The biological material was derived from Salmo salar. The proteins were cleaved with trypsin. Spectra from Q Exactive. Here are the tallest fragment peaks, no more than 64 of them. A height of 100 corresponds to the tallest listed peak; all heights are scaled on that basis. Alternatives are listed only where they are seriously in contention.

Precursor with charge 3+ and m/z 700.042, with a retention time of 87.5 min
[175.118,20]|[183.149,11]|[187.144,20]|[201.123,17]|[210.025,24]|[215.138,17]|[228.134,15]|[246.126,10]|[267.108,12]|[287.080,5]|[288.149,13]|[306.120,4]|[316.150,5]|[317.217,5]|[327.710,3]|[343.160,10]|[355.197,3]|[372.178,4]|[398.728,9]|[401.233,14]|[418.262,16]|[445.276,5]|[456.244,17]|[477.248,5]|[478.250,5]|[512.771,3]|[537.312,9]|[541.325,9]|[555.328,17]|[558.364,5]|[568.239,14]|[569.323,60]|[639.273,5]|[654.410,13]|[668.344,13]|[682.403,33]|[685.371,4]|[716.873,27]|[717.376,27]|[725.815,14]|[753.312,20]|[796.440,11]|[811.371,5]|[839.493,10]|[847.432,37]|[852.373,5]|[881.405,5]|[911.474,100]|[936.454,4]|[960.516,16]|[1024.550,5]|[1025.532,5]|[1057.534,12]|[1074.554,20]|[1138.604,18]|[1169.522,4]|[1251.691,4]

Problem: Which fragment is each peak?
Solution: {"317.217": "y3", "418.262": "y4", "555.328": "y5", "847.432": "y7", "960.516": "y8", "1074.554": "y9", "288.149": "b2", "401.233": "b3", "201.123": "b3(2+)", "569.323": "b5", "682.403": "b6", "796.440": "b7", "398.728": "b7(2+)", "911.474": "b8", "456.244": "b8(2+)", "1024.550": "b9", "1138.604": "b10", "1251.691": "b11", "537.312": "y5-18", "1057.534": "y9-17", "541.325": "a5", "654.410": "a6", "228.134": "internal IN", "267.108": "internal EH", "343.160": "internal IND"}

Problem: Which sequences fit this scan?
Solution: MRIPAINDLNLYEHTGLK, 0.99

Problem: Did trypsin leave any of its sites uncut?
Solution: 1 missed: after R2.

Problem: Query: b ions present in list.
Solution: b2, b3, b5, b6, b7, b8, b9, b10 and b11.

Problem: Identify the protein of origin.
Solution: Apolipoprotein B-100 isoform X1 (apobb.1, A0A1S3M8X5), residues 2980 to 2997; number of other genes with the same peptide: 1.